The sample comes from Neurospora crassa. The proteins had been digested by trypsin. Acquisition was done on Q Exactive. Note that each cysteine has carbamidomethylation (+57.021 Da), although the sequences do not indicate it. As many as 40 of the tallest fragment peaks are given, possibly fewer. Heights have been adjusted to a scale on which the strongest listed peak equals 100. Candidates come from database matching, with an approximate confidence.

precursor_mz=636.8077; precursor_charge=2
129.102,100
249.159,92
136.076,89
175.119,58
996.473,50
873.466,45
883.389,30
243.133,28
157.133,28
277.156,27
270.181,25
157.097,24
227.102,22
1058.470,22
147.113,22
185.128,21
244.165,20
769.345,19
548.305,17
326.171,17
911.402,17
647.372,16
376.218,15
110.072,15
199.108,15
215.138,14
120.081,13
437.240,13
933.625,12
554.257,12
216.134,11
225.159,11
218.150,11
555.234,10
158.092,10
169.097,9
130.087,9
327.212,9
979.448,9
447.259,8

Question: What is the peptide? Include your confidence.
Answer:
1) YILNSQTYDR	0.90

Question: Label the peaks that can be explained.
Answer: 136.076: Imm-Y, 158.092: y1-NH3, 175.119: y1, 249.159: a2, 277.156: b2, 554.257: y4, 769.345: y6, 883.389: y7, 979.448: y8-NH3, 996.473: y8

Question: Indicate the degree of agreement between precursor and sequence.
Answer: Error in ppm: -10.8 (calculated m/z 636.8146).

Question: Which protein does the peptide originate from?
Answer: Geranylgeranyl transferase type I beta subunit (NCU02228, Q7S4G5), residues 237 to 246.

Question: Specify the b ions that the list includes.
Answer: b2.

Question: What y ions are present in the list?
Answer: y1, y4, y6, y7 and y8.